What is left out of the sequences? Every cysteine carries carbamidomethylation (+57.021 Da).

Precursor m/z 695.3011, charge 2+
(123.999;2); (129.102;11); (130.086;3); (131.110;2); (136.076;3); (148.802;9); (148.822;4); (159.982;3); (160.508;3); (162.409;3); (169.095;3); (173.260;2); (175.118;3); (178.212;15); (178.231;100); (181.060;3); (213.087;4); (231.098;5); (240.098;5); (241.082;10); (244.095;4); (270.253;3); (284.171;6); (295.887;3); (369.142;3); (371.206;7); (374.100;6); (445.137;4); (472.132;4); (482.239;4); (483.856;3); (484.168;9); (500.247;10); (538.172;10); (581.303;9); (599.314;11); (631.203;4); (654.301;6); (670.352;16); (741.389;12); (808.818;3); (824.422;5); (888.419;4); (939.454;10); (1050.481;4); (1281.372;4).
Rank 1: EEQDM[Oxidation]AAVESHK - 99%
Mods: oxidation on M5
Elemental formula: C55H88N16O24S
Calculated monoisotopic mass: 1388.5878 Da
Share of listed intensity explained: 39%
Backbone bonds with an ion: 7 of 11
Measured neutral mass: 1388.588 Da
Residues the ladder does not order: E1-D4, H11-K12
Annotated peaks: y2 +HK = 284.171; y3 +S = 371.206; y4 +E = 500.247; y5 +V = 599.314; y6 +A = 670.352; y7 +A = 741.389; y8 +M[Oxidation] = 888.419; y1-H2O = 129.102; y1-NH3 = 130.086; y4-H2O = 482.239; y5-H2O = 581.303; y8-CH4SO = 824.422; y9-CH4SO = 939.454; b2-H2O = 241.082; b3-H2O = 369.142; b4-H2O = 484.168; b5-H2O = 631.203; a2 = 231.098

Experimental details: The sample material stems from Arabidopsis thaliana. Sample conditions: strain: Col-0; method: IP-MS, 140 min gradient, Orbitrap. The sample was digested using trypsin. These are HCD spectra.